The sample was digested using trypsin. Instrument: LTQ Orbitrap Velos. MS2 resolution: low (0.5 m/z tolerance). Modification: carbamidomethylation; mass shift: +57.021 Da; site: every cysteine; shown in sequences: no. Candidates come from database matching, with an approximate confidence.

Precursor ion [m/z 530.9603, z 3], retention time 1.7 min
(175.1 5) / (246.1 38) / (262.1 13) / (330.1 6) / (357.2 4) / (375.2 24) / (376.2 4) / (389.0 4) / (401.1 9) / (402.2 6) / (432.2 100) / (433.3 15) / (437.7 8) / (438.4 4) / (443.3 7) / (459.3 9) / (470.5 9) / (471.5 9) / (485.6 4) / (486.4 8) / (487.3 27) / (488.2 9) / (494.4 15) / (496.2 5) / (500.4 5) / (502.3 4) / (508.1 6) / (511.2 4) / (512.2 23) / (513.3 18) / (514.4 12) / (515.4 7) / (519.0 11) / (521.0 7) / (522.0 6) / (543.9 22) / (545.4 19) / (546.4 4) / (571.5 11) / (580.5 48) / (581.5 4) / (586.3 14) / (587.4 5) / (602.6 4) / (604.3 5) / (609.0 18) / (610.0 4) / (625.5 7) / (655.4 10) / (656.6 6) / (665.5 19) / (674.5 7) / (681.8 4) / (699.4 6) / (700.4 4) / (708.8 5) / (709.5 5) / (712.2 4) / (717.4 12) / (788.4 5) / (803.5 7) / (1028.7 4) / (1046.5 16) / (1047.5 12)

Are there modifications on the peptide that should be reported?
No, there is none to report.

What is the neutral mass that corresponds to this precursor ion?
By the relation M = (m/z − 1.00728) × 3, M is 1589.859 Da.

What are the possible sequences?
- EVLYVIAEELGISR | confident, 99%

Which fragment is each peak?
432.2 -> y4 | 580.5 -> b10^2 | 487.3 -> b4-H2O | 375.2 -> y3 | 543.9 -> y10^2 | 545.4 -> y5 | 665.5 -> b12^2 | 609.0 -> b11^2 | 1046.5 -> b9 | 494.4 -> y9^2 | 433.3 -> y4 M+1 | 586.3 -> b5-H2O | 262.1 -> y2 | 1047.5 -> b9 M+1 | 717.4 -> b6 | 571.5 -> b10-H2O^2 | 459.3 -> b8^2 | 488.2 -> b4-H2O M+1 | 437.7 -> y8^2 | 674.5 -> y6 | 625.5 -> y11^2 | 803.5 -> y7 | 699.4 -> b6-H2O | 587.4 -> b5-H2O M+1 | 604.3 -> b5 | 788.4 -> b7 | 175.1 -> y1 | 357.2 -> y3-H2O | 546.4 -> y5 M+1 | 376.2 -> y3 M+1 | 681.8 -> y12^2

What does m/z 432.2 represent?
The peak at m/z 432.2 is assigned to y4, which represents the last 4 residues (GISR), charge 1+.

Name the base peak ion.
Identity of m/z 432.2: y4 - the last 4 residues (GISR), charge 1+.

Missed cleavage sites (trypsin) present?
The peptide contains none.

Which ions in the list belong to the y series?
y1, y2, y3, y4, y5, y6, y7, y8, y9, y10, y11 and y12.